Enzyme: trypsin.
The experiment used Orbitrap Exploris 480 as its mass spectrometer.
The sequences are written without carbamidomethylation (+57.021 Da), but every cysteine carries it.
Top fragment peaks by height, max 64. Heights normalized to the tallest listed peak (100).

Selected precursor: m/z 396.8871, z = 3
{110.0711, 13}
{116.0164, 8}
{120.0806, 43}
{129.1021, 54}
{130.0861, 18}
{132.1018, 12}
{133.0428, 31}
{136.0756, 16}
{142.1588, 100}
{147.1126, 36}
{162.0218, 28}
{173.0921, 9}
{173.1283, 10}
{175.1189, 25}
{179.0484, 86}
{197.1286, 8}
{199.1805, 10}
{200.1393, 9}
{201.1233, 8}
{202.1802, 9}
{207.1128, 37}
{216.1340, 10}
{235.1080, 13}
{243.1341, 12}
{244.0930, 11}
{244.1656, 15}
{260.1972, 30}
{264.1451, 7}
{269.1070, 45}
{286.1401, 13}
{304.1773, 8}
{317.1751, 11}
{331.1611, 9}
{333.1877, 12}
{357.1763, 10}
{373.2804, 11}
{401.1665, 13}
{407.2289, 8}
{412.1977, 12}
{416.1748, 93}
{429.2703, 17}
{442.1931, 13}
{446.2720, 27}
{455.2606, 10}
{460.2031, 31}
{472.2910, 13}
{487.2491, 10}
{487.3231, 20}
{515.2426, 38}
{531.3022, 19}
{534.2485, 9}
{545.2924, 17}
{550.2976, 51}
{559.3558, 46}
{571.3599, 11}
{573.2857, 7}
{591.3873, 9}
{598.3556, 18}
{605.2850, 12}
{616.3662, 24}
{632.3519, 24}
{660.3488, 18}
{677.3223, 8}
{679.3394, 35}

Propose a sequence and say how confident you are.
SKDEIENLLK
Reliability: secure, 99%

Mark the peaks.
129.1021 is y(1)-H2O | 147.1126 is y(1) | 460.2031 is b(4) | 260.1972 is y(2) | 616.3662 is y(5) | 487.3231 is y(4) | 130.0861 is y(1)-NH3 | 598.3556 is y(5)-H2O | 545.2924 is a(5) | 244.1656 is y(4) 2+ | 442.1931 is b(4)-H2O | 373.2804 is y(3) | 216.1340 is b(2) | 331.1611 is b(3) | 573.2857 is b(5)

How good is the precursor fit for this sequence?
By calculation the m/z is 396.8872, which means an error of -0.2 ppm.

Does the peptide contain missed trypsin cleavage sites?
1, C-terminal to K2.

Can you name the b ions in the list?
b2, b3, b4 and b5.